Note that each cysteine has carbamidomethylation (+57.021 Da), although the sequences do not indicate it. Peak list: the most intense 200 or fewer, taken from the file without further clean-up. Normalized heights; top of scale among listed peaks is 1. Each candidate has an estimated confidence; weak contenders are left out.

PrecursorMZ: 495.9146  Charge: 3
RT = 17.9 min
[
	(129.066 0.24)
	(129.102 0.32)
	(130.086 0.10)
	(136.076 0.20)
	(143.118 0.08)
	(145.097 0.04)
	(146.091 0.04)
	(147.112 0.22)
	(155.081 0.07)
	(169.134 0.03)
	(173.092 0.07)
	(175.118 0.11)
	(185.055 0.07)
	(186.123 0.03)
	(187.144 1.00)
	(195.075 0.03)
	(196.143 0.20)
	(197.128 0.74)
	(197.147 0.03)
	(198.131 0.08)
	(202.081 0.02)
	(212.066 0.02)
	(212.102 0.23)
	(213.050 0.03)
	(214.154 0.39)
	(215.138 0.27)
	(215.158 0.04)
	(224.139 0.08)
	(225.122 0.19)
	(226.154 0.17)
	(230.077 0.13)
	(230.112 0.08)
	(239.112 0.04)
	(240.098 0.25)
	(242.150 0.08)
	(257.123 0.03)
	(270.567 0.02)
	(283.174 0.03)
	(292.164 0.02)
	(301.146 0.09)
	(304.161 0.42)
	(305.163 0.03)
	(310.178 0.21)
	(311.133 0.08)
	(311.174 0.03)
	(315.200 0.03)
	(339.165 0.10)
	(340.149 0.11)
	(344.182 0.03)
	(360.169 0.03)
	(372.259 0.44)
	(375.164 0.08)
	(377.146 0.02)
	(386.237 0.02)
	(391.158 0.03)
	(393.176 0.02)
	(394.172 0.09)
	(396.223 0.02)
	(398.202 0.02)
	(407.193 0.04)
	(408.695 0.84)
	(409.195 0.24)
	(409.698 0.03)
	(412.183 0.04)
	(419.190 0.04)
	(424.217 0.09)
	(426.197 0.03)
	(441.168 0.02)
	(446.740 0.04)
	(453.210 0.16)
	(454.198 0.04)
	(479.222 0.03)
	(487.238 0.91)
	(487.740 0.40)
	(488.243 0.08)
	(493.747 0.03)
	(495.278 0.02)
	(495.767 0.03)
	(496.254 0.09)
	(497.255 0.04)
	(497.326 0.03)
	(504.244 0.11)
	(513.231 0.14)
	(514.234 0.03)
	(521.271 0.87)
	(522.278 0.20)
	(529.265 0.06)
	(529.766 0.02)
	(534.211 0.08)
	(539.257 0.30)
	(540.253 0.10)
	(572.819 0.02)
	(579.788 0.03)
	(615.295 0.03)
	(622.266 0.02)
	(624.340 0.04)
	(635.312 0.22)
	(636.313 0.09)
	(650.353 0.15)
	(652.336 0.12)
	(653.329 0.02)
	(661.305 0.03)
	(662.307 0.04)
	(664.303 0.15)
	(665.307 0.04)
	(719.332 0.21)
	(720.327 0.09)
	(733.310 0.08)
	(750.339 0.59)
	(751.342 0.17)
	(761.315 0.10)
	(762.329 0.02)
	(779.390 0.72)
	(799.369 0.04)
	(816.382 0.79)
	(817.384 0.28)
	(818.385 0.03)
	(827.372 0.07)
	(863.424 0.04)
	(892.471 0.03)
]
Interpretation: QQATAGIPGKDDER 0.99
Modifications: none; Calculated mass: 1484.7219 Da; Mass error: +0.0 ppm; Protein: RRM domain-containing protein (100119193, A0A7M7H8J1); Position in protein: 142-155; Species: Nasonia vitripennis; Measured neutral mass: 1484.722 Da; Order not fixed by the main ion series: G6-I7
Marked peaks: y1 175.118, y2 304.161, y3 419.190, y4 534.211, y5 662.307, y6 719.332, y6^2 360.169, y7 816.382, y7^2 408.695, y9^2 493.747, y10^2 529.265, y11^2 579.788, b2 257.123, b2-H2O 239.112, b2-NH3 240.098, b3-NH3 311.133, b4-NH3 412.183, b6-H2O 539.257, b7-H2O 652.336, b7-NH3 653.329, int TAG-H2O 212.102, int TAG 230.112, int PGK 283.174, int PGKD 398.202, int PGKDD 513.231, y2 iso1 305.163, y7^2 iso1 409.195, y7^2 iso2 409.698, int PGKDD iso1 514.234, y10^2 iso1 529.766, y7 iso1 817.384, y7 iso2 818.385
Likely co-fragmented peptide: QIDNPNYK, 2+, precursor 496.25. Ions: y1 147.112, b2 242.150, y2 310.178, y3 424.217, y4 521.271, y5 635.312, y6 750.339, y7 863.424

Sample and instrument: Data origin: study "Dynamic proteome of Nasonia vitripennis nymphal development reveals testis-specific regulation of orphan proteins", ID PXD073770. The sample originates from Nasonia vitripennis. Proteins were subjected to digestion with trypsin. The instrument used was Q Exactive HF.